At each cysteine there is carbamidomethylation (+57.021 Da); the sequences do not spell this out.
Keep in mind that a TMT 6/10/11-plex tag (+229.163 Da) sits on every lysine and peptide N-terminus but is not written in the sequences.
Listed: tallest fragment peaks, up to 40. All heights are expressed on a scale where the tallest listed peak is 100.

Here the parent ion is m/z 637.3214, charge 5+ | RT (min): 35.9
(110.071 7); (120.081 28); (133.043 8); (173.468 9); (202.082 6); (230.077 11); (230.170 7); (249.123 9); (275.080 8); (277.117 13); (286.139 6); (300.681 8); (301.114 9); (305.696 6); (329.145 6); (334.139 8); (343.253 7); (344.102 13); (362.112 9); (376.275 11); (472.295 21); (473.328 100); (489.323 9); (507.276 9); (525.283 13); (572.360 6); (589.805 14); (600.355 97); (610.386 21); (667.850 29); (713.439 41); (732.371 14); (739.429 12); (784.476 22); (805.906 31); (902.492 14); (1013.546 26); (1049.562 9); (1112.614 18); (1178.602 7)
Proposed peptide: LEQIANDVCNSVFEGVEFYEHPK
Conf.: near certain, 99%
Also possible: nothing close
PTMs: only the fixed ones
Molecular formula: C137[13C]8H218N32[15N]2O44S
Calculated mass: 3181.5796 Da
Precursor mass error: -2.8 ppm
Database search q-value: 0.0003
From protein: Putative dynein light chain protein (CTHT_0045940, G0S9H8)
Residues: 14-36
Stretches of unproven order: N6-D7, C9-V12, G15-V16
Explained peaks:
(110.071 7) = imm. H; (120.081 28) = imm. F; (133.043 8) = imm. C(cam); (173.468 9) = none; (202.082 6) = internal-NS; (230.077 11) = internal-ND; (230.170 7) = whole tag; (249.123 9) = internal-FE-28; (275.080 8) = internal-CN; (277.117 13) = internal-FE; (286.139 6) = internal-EGV; (300.681 8) = none; (301.114 9) = internal-AND; (305.696 6) = y3^2+; (329.145 6) = internal-NDV; (334.139 8) = internal-FEG; (343.253 7) = b1; (344.102 13) = internal-CNS-18; (362.112 9) = internal-CNS; (376.275 11) = y1; (472.295 21) = b2; (473.328 100) = y2; (489.323 9) = none; (507.276 9) = none; (525.283 13) = y6^2+; (572.360 6) = a3; (589.805 14) = y7^2+; (600.355 97) = b3; (610.386 21) = y3; (667.850 29) = y9^2+; (713.439 41) = b4; (732.371 14) = y10^2+; (739.429 12) = y4; (784.476 22) = b5; (805.906 31) = y11^2+; (902.492 14) = y5; (1013.546 26) = b7; (1049.562 9) = y6; (1112.614 18) = b8; (1178.602 7) = y7

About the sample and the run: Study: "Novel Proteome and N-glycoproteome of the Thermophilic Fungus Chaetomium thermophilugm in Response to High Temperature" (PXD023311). The biological source of the sample is Thermochaetoides thermophila. The sample: strain: CGMCC 3.17990; material: mycelium; medium: CCM medium; time: 3 days growth; temperature: 30, 50 and 55 °C mixed in one TMT set; fraction: 18. The proteins were cleaved with trypsin. MS/MS on Q Exactive Plus, fragmentation by HCD.